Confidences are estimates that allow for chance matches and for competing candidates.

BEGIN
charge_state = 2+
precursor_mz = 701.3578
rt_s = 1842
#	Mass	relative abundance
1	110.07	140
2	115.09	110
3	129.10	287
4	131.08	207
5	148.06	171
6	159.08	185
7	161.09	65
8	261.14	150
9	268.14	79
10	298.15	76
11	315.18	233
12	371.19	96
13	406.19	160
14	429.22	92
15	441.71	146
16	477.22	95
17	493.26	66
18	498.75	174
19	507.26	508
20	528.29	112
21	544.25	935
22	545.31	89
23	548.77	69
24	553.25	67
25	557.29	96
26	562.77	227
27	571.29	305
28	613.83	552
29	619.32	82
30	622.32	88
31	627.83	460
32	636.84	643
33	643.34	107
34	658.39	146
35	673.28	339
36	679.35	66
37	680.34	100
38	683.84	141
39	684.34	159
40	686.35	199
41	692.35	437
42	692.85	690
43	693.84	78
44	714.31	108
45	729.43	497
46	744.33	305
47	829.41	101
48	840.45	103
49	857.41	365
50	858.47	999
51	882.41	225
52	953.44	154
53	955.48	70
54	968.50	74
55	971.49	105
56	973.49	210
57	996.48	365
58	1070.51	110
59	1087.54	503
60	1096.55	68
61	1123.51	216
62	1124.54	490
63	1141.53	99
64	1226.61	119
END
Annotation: 148.06 -> y1 +E | 261.14 -> y2 +L | 545.31 -> y4 +RQ | 658.39 -> y5 +L | 729.43 -> y6 +A | 858.47 -> y7 +E | 973.49 -> y8 +D | 1087.54 -> y9 +N | 622.32 -> y10²⁺ +R | 159.08 -> b2 +SA | 315.18 -> b3 +R | 429.22 -> b4 +N | 544.25 -> b5 +D | 744.33 -> b7 +EA | 857.41 -> b8 +L | 507.26 -> b9²⁺ +R | 571.29 -> b10²⁺ +Q | 627.83 -> b11²⁺ +L | 371.19 -> y3-H2O | 840.45 -> y7-H2O | 955.48 -> y8-H2O | 1070.51 -> y9-NH3 | 1226.61 -> y10-NH3 | 298.15 -> b3-NH3 | 996.48 -> b9-NH3 | 498.75 -> b9-NH3²⁺ | 1124.54 -> b10-NH3 | 562.77 -> b10-NH3²⁺ | 619.32 -> b11-NH3²⁺ | 131.08 -> a2 | 829.41 -> a8 | 692.35 -> p-H2O²⁺ | 692.85 -> p-NH3²⁺
Hits:
#1 SARNDEALRQLE, 0.99
Molecular formula: C56H96N20O22 | Theoretical neutral mass: 1400.7008 Da | Share of listed intensity explained: 66% | Bonds covered: 10 of 11 | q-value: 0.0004 | Protein's organism: Homo sapiens | Precursor neutral mass: 1400.701 Da | Order not shown by the fragments: S1-A2

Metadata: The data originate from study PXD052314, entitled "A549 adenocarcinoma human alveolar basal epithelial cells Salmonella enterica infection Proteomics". Species listed for the study: Escherichia coli and Homo sapiens. The sample: strain: A549; material: cells. The workflow contained no protease digestion step. Which instrument and fragmentation? Orbitrap Exploris 480 and HCD.